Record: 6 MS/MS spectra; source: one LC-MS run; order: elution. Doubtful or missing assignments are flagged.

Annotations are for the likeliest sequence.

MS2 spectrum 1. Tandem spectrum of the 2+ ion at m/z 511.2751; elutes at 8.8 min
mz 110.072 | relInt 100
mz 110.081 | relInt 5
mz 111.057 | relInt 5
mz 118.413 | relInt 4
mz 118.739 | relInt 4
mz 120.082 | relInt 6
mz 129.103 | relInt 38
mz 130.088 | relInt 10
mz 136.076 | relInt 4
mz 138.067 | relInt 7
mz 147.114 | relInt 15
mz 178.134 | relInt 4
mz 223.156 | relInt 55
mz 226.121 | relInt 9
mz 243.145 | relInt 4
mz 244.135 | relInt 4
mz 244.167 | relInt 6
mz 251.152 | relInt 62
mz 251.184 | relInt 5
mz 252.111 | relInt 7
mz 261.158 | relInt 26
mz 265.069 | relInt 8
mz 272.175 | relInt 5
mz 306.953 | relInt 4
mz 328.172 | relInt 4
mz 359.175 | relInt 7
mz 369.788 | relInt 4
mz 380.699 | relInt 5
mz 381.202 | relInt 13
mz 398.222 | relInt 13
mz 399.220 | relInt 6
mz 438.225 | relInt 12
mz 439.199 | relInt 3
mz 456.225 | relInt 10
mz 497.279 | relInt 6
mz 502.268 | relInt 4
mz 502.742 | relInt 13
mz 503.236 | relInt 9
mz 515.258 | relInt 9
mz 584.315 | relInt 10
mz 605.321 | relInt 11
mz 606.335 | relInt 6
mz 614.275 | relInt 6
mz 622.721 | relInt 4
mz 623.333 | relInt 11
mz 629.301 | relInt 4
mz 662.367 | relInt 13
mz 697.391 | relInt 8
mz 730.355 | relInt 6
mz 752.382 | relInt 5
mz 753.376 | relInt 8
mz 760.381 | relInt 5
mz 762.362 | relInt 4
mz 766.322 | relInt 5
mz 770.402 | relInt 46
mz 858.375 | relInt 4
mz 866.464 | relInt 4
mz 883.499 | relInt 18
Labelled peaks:
y1 +K: 147.114
y2 +N: 261.158
y3 +H: 398.222
y4 +V: 497.279
y5 +S: 584.315
y6 +W: 770.402
y7 +L: 883.499
b2 +HL: 251.152
b5 +WSV: 623.333
b6 +H: 760.381
b6^2: 380.699
y1-H2O: 129.103
y1-NH3: 130.088
y2-H2O: 243.145
y2-NH3: 244.135
y6-H2O: 752.382
y6-NH3: 753.376
y7-NH3: 866.464
b5-H2O: 605.321
a2: 223.156
precursor-NH3^2: 502.268
HN internal: 252.111
H immonium: 110.072
b6^2 13C: 381.202
Leading candidate: HLWSVHNK isolated at M+1
Chance of being right: 99%
Molecular formula: C47H69N15O11 | Backbone bonds with an ion: 7 of 7 | Protein match: GTP pyrophosphokinase (C3Y92_03995, A0A4P6HI20)

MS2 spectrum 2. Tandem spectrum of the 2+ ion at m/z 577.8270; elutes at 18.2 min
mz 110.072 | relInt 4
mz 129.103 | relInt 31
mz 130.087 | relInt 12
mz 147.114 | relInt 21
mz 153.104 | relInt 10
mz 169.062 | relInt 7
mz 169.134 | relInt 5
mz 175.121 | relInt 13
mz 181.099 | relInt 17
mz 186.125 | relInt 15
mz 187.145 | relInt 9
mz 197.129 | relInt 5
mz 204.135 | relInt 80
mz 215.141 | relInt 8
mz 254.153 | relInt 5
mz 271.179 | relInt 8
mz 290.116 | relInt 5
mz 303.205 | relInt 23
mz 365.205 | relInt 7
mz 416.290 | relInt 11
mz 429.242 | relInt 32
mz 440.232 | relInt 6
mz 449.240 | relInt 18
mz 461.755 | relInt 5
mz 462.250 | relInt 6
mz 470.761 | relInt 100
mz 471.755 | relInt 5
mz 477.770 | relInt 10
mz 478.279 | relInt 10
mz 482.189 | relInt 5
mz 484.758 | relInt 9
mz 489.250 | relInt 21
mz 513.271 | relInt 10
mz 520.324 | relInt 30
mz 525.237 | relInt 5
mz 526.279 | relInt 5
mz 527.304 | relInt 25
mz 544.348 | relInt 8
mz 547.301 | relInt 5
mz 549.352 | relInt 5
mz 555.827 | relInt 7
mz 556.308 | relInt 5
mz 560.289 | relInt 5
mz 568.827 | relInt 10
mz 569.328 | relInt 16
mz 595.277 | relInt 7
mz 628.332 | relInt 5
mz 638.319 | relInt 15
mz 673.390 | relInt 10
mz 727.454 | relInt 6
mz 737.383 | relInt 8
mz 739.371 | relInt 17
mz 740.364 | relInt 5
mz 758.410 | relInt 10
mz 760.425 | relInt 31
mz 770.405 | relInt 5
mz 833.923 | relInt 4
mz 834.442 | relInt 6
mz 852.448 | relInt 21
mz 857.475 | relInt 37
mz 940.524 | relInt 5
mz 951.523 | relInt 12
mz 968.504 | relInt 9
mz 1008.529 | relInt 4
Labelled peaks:
y1 +K: 147.114
y2 +G: 204.135
y3 +V: 303.205
y4 +L: 416.290
y5 +Q: 544.348
y6 +E: 673.390
y7 +S: 760.425
y8 +P: 857.475
y8^2: 429.242
y9 +T(-h2o): 940.524
y9^2: 470.761
y10^2 +L: 527.304
b2 +TL: 215.141
b7: 739.371
b8 +L: 852.448
b9 +V: 951.523
b10 +G: 1008.529
y1-H2O: 129.103
y1-NH3: 130.087
y2-H2O: 186.125
y9-H2O^2: 461.755
y9-NH3^2: 462.250
b2-H2O: 197.129
b8-H2O: 834.442
a2: 187.145
precursor-H2O^2: 568.827
T(-h2o)P-CO internal: 153.104
T(-h2o)P internal: 181.099
Leading candidate: TLT(-h2o)PSEQLVGK
Chance of being right: 90%
Molecular formula: C51H87N13O17 | Backbone bonds with an ion: 10 of 10 | Protein match: Alkyl hydroperoxide reductase C (C3Y92_16600, A0A4P6HPY9)

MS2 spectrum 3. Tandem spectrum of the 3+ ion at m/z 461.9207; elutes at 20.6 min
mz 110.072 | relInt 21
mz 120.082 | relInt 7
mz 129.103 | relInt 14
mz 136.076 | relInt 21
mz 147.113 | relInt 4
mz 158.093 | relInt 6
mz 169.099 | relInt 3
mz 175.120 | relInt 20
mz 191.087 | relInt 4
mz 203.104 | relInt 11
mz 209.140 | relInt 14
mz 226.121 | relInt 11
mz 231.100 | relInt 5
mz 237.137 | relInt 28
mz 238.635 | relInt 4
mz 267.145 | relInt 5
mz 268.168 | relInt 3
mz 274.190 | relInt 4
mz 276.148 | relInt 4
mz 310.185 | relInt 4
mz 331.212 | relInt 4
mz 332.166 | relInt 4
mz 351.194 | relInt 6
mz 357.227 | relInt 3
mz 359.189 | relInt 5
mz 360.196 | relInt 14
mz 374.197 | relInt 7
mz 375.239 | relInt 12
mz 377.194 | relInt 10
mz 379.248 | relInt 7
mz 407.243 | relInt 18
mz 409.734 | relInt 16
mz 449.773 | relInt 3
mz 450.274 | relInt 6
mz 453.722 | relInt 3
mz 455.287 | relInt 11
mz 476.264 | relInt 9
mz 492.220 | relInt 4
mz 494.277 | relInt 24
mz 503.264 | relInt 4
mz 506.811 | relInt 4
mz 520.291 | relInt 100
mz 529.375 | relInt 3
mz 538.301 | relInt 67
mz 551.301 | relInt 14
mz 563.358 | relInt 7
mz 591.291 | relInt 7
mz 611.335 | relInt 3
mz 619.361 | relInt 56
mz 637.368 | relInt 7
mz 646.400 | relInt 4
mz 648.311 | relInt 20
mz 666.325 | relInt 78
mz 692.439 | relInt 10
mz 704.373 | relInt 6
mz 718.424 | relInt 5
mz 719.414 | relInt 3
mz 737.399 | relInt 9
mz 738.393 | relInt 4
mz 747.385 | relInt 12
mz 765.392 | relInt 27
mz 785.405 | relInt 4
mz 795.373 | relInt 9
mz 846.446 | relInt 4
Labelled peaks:
y1 +R: 175.120
y2 +V: 274.190
y3 +T(-h2o): 357.227
y4 +Y: 520.291
y5 +V: 619.361
y5^2: 310.185
y6 +V: 718.424
b2 +HV: 237.137
b4 +GL: 407.243
b5 +S: 494.277
b6 +G: 551.301
b6^2: 276.148
b7 +D: 666.325
b8 +V: 765.392
y1-NH3: 158.093
y4-NH3: 503.264
b5-H2O: 476.264
b5-H2O^2: 238.635
b6-H2O^2: 267.145
b7-H2O: 648.311
b8-H2O: 747.385
b8-H2O^2: 374.197
b9-H2O: 846.446
a2: 209.140
a4: 379.248
a8: 737.399
H immonium: 110.072
Y immonium: 136.076
Leading candidate: HVGLSGDVVYT(-h2o)VR
Chance of being right: 75%

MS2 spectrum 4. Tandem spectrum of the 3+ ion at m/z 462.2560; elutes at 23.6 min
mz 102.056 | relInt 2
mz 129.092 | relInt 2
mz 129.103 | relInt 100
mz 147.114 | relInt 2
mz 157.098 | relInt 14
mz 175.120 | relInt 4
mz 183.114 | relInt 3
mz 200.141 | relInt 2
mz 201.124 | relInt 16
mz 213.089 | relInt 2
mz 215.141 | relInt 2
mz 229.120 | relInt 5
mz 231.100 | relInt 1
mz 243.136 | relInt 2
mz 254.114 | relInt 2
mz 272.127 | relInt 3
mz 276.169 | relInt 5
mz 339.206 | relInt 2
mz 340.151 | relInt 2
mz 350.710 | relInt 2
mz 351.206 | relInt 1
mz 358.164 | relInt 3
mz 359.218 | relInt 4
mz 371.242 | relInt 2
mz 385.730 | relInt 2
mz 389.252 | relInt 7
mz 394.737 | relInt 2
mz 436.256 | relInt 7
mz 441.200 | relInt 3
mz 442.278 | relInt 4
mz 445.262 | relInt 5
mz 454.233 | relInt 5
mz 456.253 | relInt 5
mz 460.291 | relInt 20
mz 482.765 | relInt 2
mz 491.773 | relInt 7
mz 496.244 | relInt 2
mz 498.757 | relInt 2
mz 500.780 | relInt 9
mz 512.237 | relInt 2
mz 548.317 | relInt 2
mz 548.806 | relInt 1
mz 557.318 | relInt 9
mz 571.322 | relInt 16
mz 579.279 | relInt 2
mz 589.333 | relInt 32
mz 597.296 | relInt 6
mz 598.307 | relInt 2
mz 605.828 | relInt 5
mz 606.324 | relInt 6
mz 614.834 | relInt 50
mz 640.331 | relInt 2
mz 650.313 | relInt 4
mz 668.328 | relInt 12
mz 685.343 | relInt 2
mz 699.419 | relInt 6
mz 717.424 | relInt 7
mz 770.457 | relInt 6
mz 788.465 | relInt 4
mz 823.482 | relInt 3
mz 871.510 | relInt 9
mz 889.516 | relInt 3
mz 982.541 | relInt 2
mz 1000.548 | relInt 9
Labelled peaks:
y1 +R: 175.120
y2 +T: 276.169
y3 +L: 389.252
y4 +A: 460.291
y5 +E: 589.333
y6 +K: 717.424
y6^2: 359.218
y7 +A: 788.465
y7^2: 394.737
y8 +T(-h2o): 871.510
y8^2: 436.256
y9 +E: 1000.548
y9^2: 500.780
y10^2 +I: 557.318
y11^2 +D: 614.834
b2 +GV: 157.098
b3 +D: 272.127
b6 +IET(-h2o): 597.296
b7 +A: 668.328
b10^2 +KEA: 498.757
b12^2 +LT: 605.828
y3-H2O: 371.242
y4-H2O: 442.278
y5-H2O: 571.322
y6-H2O: 699.419
y6-NH3^2: 350.710
y7-H2O: 770.457
y7-H2O^2: 385.730
y9-H2O: 982.541
y9-H2O^2: 491.773
y10-H2O^2: 548.317
y10-NH3^2: 548.806
y11-NH3^2: 606.324
b3-H2O: 254.114
b5-H2O: 496.244
b6-H2O: 579.279
b7-H2O: 650.313
b9-H2O^2: 454.233
a2: 129.103
a7: 640.331
precursor-H2O^3: 456.253
AK internal: 200.141
DI-CO internal: 201.124
ET(-h2o) internal: 213.089
LT internal: 215.141
DI internal: 229.120
IE internal: 243.136
DIE-H2O internal: 340.151
DIE internal: 358.164
DIET(-h2o) internal: 441.200
E immonium: 102.056
Leading candidate: GVDIET(-h2o)AKEALTR
Chance of being right: 60%
Close rivals: GVDIE(-h2o)TAKEALTR, 30%
Protein match: Large ribosomal subunit protein uL16 (rplP, A0A4P6HNT5)

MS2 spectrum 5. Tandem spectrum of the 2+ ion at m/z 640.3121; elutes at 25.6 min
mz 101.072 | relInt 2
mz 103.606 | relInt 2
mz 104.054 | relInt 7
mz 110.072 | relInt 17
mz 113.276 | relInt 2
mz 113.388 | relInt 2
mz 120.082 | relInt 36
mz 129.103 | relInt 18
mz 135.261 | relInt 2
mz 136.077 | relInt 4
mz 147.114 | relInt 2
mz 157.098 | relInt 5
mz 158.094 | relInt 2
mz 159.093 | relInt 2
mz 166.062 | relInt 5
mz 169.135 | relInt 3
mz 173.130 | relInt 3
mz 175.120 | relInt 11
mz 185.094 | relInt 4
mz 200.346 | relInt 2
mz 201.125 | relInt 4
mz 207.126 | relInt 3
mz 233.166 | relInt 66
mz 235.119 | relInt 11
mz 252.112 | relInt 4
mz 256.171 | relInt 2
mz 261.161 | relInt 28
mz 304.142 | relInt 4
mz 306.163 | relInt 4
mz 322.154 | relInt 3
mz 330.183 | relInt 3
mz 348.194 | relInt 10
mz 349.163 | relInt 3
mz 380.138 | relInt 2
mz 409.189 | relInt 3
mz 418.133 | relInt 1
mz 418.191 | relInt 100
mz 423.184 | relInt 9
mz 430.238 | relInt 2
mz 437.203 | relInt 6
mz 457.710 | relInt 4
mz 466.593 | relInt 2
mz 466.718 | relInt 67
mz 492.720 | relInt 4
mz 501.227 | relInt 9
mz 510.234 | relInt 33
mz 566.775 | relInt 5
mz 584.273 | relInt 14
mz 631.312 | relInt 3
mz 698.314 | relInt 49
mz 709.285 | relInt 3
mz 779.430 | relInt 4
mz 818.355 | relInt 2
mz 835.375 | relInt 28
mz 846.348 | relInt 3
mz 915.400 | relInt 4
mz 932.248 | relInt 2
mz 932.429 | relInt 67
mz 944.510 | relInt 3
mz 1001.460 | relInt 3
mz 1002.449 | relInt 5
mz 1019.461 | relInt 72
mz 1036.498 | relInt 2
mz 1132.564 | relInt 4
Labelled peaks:
y1 +R: 175.120
y2 +M: 306.163
y3 +M: 437.203
y4 +F: 584.273
y5 +N: 698.314
y6 +H: 835.375
y6^2: 418.191
y7 +P: 932.429
y7^2: 466.718
y8 +S: 1019.461
y8^2: 510.234
y9^2 +I: 566.775
b2 +FI: 261.161
b3 +S: 348.194
y1-NH3: 158.094
y6-NH3: 818.355
y7-NH3: 915.400
y8-H2O: 1001.460
y8-H2O^2: 501.227
b3-H2O: 330.183
a2: 233.166
precursor-H2O^2: 631.312
SP-CO internal: 157.098
IS-CO internal: 173.130
SP internal: 185.094
IS internal: 201.125
PH-CO internal: 207.126
PH internal: 235.119
HN internal: 252.112
SPH-H2O internal: 304.142
SPH internal: 322.154
PHN internal: 349.163
M immonium: 104.054
H immonium: 110.072
F immonium: 120.082
Leading candidate: FISPHNFMMR
Chance of being right: 99%
Molecular formula: C58H86N16O13S2 | Backbone bonds with an ion: 9 of 9 | Protein match: Adenylyl-sulfate reductase subunit alpha (aprA, A0A4P6HRV0)

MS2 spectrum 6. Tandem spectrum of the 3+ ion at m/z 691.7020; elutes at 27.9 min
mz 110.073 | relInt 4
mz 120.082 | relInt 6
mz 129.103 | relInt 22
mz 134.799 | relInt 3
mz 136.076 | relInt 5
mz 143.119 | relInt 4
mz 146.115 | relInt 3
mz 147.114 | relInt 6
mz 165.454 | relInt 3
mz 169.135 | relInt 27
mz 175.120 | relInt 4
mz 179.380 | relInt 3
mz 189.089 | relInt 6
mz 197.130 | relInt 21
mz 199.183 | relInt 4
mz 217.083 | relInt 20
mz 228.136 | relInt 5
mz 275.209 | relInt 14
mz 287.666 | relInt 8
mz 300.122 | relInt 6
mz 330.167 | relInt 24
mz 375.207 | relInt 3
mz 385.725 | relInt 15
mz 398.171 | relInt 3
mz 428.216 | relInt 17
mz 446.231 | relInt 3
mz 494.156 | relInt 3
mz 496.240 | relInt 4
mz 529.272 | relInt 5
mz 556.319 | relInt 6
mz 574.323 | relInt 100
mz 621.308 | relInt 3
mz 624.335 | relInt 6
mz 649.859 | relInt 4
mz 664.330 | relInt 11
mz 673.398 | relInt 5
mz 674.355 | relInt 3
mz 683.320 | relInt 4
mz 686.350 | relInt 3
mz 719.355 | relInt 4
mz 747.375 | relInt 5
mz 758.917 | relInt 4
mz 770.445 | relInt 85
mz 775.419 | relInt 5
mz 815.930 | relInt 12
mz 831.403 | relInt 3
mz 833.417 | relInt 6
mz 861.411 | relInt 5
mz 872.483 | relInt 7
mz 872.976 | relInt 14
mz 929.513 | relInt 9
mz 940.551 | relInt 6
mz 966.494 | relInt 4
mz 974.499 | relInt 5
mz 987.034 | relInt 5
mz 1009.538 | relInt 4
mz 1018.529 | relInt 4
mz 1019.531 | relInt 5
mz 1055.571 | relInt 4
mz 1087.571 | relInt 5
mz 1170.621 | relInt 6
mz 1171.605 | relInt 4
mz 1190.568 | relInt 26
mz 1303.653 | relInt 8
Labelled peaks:
y1 +K: 147.114
y2 +K: 275.209
y5 +PSD: 574.323
y5^2: 287.666
y6 +V: 673.398
y7 +P: 770.445
y7^2: 385.725
y9 +GI: 940.551
y10 +N(deam): 1055.571
y11 +D: 1170.621
y12^2 +K: 649.859
y14^2 +FA: 758.917
y15^2 +N: 815.930
y16^2 +L: 872.483
b2 +TD: 217.083
b3 +L: 330.167
b9: 1018.529
b11 +N(deam)G: 1190.568
b12 +I: 1303.653
y1-H2O: 129.103
y5-H2O: 556.319
b6-H2O: 686.350
b16-H2O^2: 833.417
a2: 189.089
PV-CO internal: 169.135
PV internal: 197.130
LN internal: 228.136
PSD internal: 300.122
LNF internal: 375.207
PSDK internal: 428.216
PVPSD internal: 496.240
PVPSDK internal: 624.335
F immonium: 120.082
Leading candidate: TDLLNFAKDN(deam)GIPVPSDKK
Chance of being right: 99%
Molecular formula: C92H149N23O31 | Backbone bonds with an ion: 14 of 18 | Protein match: Argininosuccinate synthase (argG, A0A4P6HL81)

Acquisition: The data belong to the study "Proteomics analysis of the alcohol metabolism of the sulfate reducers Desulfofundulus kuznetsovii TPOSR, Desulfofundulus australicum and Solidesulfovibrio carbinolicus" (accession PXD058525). Sample details: material: cells; genotype: wild type; treatment: electron donor: ethanol; dose: 20 mM; medium: sulfate basal medium with cobalt and vitamin B12; time: mid-exponential phase. Protease used: trypsin. Fragment spectra were generated by HCD and measured on Orbitrap Exploris 480.